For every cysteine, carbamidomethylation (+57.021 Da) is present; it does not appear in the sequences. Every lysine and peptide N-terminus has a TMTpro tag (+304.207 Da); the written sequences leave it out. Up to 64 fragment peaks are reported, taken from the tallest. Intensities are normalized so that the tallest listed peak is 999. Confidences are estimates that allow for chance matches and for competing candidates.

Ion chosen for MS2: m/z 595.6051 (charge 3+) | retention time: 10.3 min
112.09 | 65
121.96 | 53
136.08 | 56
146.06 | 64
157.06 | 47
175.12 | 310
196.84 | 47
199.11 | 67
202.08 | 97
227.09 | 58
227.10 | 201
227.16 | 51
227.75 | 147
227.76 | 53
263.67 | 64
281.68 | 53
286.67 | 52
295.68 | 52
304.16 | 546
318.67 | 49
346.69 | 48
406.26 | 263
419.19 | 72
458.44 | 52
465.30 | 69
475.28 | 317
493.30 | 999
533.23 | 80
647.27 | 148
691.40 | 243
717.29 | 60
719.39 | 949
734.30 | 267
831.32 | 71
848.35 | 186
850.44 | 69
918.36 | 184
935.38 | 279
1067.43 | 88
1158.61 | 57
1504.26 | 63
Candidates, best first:
1. TSPEMSNSNNDER 0.99
Molecular formula: C63[13C]7H114N20[15N]2O30S
Calculated mass: 1783.7967 Da
Error: -1.8 ppm
Matched intensity: 83%
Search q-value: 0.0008
From protein: Telomere-associated protein RIF1 (RIF1, Q5UIP0)
Taxon: Homo sapiens
Observed mass: 1783.793 Da
Labelled peaks:
112.09 | 65 (immonium R-NH3)
121.96 | 53 (?)
136.08 | 56 (?)
146.06 | 64 (?)
157.06 | 47 (?)
175.12 | 310 (y1)
196.84 | 47 (?)
199.11 | 67 (int(PE-CO))
202.08 | 97 (int(SN))
227.09 | 58 (?)
227.10 | 201 (int(PE))
227.16 | 51 (?)
227.75 | 147 (?)
227.76 | 53 (?)
263.67 | 64 (?)
281.68 | 53 (?)
286.67 | 52 (?)
295.68 | 52 (?)
304.16 | 546 (y2)
318.67 | 49 (?)
346.69 | 48 (?)
406.26 | 263 (b1)
419.19 | 72 (y3)
458.44 | 52 (?)
465.30 | 69 (a2)
475.28 | 317 (b2-H2O)
493.30 | 999 (b2)
533.23 | 80 (y4)
647.27 | 148 (y5)
691.40 | 243 (a4)
717.29 | 60 (y6-NH3)
719.39 | 949 (b4)
734.30 | 267 (y6)
831.32 | 71 (y7-NH3)
848.35 | 186 (y7)
850.44 | 69 (b5)
918.36 | 184 (y8-NH3)
935.38 | 279 (y8)
1067.43 | 88 (?)
1158.61 | 57 (?)
1504.26 | 63 (?)

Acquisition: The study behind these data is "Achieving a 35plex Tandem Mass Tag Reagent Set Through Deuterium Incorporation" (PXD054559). Species of origin: Homo sapiens. The sample: material: cells. Enzyme used for proteolysis: trypsin. The experiment used HCD for fragmentation.